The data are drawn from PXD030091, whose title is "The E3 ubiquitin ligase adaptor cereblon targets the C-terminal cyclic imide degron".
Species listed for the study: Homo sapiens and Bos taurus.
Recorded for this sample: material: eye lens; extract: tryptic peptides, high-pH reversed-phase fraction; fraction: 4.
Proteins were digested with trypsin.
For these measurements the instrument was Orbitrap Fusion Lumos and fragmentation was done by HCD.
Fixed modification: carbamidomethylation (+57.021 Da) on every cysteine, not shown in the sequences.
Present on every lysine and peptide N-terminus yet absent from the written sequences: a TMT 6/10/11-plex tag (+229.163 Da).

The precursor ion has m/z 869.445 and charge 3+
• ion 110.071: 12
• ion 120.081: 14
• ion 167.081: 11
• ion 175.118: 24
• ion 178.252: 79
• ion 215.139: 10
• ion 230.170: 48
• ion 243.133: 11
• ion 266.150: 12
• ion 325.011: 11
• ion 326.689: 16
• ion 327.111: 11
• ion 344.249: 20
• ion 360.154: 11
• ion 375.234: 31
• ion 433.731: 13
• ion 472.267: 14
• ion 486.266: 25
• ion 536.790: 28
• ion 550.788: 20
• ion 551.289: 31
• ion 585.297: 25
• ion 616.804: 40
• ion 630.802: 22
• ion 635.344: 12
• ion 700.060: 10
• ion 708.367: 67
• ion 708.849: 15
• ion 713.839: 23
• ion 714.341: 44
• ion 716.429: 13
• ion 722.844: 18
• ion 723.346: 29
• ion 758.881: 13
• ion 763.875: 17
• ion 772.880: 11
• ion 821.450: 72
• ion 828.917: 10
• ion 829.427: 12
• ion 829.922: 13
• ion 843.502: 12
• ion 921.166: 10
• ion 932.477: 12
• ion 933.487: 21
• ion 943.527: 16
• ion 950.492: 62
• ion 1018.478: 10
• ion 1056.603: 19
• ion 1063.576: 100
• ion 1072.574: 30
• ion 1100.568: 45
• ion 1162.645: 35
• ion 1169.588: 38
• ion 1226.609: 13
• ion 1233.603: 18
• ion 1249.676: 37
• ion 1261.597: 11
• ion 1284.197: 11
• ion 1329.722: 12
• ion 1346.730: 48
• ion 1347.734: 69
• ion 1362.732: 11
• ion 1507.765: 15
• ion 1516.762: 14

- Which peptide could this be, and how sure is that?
  RHEFTAECPSVLELGFETVR - very strong, 99%

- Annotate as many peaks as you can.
  110.071	imm H
120.081	imm F
175.118	y1
215.139	internal-LE-CO
230.170	tag ion
243.133	internal-LE
326.689	b3^2
375.234	y3
486.266	b6^2
550.788	b7^2
630.802	b8^2
635.344	b3-NH3
708.367	y6
713.839	b10-H2O^2
722.844	b10^2
723.346	b10^2+i
821.450	y7
828.917	b12^2
829.427	b12^2+i
829.922	b12^2+2i
932.477	y8-H2O
950.492	y8
1063.576	y9
1072.574	a7
1100.568	b7
1162.645	y10
1249.676	y11
1346.730	y12
1347.734	y12+i

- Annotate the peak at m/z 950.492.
  The signal at m/z 950.492 is annotated y8: the last 8 residues (ELGFETVR), charge 1+.

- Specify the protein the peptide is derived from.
  Beta-crystallin A4 (CRYBA4, P53673, Homo sapiens), residues 26 to 45 (not unique: other genes encoding it, 1).

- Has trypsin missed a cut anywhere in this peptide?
  Yes; the enzyme missed 1, after R1.